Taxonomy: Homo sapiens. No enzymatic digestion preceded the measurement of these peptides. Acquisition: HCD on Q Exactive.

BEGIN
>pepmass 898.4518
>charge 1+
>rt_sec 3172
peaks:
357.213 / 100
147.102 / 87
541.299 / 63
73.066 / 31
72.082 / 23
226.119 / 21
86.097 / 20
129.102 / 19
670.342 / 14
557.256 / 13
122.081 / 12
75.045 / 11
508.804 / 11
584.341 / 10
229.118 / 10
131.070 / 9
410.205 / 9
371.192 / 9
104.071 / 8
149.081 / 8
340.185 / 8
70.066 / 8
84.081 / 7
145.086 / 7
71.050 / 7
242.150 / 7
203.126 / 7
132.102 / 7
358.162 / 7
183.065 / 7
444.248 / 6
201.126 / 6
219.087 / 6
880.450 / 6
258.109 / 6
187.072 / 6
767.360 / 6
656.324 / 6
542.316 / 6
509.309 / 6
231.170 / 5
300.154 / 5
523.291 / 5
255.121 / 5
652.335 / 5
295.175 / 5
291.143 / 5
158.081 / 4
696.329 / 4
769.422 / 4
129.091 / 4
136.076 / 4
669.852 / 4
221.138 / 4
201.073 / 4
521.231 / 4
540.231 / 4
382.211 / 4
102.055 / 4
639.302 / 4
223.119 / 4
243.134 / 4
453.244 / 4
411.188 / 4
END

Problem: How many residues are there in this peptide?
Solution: Residues: 8.

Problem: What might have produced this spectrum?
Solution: VEEPSPQL [confident, 99%]

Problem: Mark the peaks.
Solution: 357.213 (y3), 541.299 (y5), 72.082 (imm V), 226.119 (PQ internal), 86.097 (imm L/I), 670.342 (y6), 229.118 (b2), 410.205 (PSPQ internal), 70.066 (imm P), 242.150 (y2-H2O), 132.102 (y1), 358.162 (b3), 444.248 (y4), 201.126 (a2), 880.450 (precursor-H2O), 767.360 (b7), 523.291 (y5-H2O), 652.335 (y6-H2O), 102.055 (imm E), 639.302 (b6), 411.188 (EPSP internal)

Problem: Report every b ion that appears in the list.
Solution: b2, b3, b6 and b7.

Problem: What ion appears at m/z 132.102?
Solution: At m/z 132.102 the ion is y1, which denotes the last residue (L), charge 1+.

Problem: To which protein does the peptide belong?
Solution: Dual specificity mitogen-activated protein kinase kinase 6 (MAP2K6, P52564), residues 271 to 278; number of other genes with the same peptide: 1.

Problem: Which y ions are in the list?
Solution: y1, y3, y4, y5 and y6.